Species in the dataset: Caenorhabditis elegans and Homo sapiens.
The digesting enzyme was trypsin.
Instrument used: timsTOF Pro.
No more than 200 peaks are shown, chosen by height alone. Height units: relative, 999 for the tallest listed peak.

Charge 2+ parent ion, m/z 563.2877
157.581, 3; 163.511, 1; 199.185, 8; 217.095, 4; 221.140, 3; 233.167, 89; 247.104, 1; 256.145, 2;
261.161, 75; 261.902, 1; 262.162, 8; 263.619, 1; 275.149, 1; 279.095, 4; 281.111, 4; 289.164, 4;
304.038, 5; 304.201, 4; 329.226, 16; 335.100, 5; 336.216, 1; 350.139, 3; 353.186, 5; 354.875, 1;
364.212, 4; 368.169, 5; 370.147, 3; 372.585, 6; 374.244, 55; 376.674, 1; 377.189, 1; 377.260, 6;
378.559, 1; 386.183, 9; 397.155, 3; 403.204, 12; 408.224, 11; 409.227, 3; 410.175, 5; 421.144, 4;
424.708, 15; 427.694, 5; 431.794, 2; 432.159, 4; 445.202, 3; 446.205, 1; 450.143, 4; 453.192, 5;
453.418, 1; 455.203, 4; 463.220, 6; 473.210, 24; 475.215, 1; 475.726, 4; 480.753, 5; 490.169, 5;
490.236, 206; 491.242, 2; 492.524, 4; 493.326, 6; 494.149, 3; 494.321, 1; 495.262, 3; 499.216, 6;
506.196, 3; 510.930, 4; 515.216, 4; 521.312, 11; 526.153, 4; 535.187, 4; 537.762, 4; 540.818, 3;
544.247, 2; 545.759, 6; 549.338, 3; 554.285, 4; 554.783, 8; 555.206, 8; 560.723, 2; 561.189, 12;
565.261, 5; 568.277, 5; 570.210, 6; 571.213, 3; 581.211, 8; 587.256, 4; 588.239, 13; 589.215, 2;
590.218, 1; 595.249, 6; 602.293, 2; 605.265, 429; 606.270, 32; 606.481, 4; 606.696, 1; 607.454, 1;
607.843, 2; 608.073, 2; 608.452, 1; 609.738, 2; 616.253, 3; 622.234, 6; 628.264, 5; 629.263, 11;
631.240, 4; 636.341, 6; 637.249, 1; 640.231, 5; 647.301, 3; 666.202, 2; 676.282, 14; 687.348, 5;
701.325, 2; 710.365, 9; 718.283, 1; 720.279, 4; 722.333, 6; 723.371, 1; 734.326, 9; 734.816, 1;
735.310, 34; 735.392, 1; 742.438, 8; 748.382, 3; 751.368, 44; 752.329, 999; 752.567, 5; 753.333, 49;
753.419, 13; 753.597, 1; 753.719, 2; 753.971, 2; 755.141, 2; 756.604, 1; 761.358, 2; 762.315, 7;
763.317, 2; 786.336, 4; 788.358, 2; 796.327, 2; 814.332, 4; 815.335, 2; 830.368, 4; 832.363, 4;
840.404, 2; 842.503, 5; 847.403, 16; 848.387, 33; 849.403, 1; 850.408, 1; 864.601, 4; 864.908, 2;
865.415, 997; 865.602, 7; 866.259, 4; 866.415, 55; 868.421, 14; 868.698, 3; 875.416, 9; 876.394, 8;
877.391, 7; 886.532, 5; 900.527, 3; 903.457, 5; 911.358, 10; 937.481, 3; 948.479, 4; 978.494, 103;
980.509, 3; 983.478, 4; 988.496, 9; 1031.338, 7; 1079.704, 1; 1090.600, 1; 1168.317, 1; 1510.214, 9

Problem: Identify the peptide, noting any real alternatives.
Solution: FLLFDSNNR (99%)

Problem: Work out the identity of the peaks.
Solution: a2 = 233.167; b2 = 261.161; b2 iso1 = 262.162; y2 = 289.164; b3 = 374.244; y6++ = 376.674; y3-NH3 = 386.183; y3 = 403.204; internal-LFDS = 463.220; y4-NH3 = 473.210; y8-H2O++ = 480.753; y4 = 490.236; y4 iso1 = 491.242; b4 = 521.312; precursor-H2O++ = 554.285; y5-H2O = 587.256; y5-NH3 = 588.239; y5 = 605.265; y5 iso1 = 606.270; b5 = 636.341; b6 = 723.371; y6-H2O = 734.326; y6-NH3 = 735.310; y6 = 752.329; y6 iso1 = 753.333; y7-H2O = 847.403; y7-NH3 = 848.387; y7 = 865.415; y7 iso1 = 866.415; y8 = 978.494

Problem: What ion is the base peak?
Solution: Peak m/z 752.329 -> y6: the last 6 residues (FDSNNR), charge 1+.

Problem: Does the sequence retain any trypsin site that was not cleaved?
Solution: No.